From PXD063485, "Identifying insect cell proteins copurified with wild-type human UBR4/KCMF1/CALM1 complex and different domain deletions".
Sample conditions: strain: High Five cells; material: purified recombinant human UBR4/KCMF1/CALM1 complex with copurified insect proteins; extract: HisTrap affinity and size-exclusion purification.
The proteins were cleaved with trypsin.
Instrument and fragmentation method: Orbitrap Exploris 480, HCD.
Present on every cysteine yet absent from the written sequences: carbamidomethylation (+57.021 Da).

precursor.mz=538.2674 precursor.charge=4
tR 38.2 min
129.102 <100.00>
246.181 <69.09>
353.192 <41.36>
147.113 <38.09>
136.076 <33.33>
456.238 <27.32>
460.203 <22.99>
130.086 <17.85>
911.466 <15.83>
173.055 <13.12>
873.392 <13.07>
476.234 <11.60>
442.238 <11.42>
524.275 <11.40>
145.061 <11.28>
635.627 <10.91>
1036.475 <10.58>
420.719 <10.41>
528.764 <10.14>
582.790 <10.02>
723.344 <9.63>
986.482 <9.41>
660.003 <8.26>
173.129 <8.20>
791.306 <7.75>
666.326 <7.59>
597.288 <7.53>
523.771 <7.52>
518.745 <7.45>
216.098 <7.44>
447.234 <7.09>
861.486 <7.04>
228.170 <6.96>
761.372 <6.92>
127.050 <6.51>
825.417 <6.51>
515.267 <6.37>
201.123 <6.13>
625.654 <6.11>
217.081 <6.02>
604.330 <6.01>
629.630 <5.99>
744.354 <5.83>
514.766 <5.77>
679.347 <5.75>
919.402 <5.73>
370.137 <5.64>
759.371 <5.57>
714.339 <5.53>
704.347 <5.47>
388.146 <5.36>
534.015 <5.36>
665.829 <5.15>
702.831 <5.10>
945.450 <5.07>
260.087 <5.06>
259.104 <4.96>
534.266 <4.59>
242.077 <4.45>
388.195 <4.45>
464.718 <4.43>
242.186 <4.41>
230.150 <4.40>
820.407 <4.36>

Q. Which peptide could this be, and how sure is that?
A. DGSQIKDEIKSEDTKDDVK (prob. 99%)

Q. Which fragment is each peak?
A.
y1-H2O 129.102
y1-NH3 130.086
a2 145.061
y1 147.113
b2 173.055
int. SQ 216.098
int. SE 217.081
y2-H2O 228.170
int. TK 230.150
b3-H2O 242.077
int. IK 242.186
y2 246.181
b3 260.087
y6^2 353.192
b4-H2O 370.137
b4 388.146
int. KSED 460.203
y4 476.234
y9^2 518.745
prec-NH3^4 534.015
prec-NH3^4 iso1 534.266
y10^2 582.790
b16^3 597.288
y5 604.330
b17^3 635.627
y17^3 660.003
b12^2 665.829
b12^2 iso1 666.326
b13-H2O^2 714.339
b13^2 723.344
b7 744.354
y13^2 761.372
y7 820.407
y14^2 825.417
b8 873.392
b9 986.482
y9 1036.475

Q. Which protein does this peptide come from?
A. Histone deacetylase (LOC113496752, A0A7E5VU84), residues 452 to 470; number of other genes with the same peptide: 1.

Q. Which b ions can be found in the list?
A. b2, b3, b4, b7, b8, b9, b12, b13, b16 and b17.

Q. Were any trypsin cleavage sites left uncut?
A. Count: 3. Location: after K6, K10 and K15.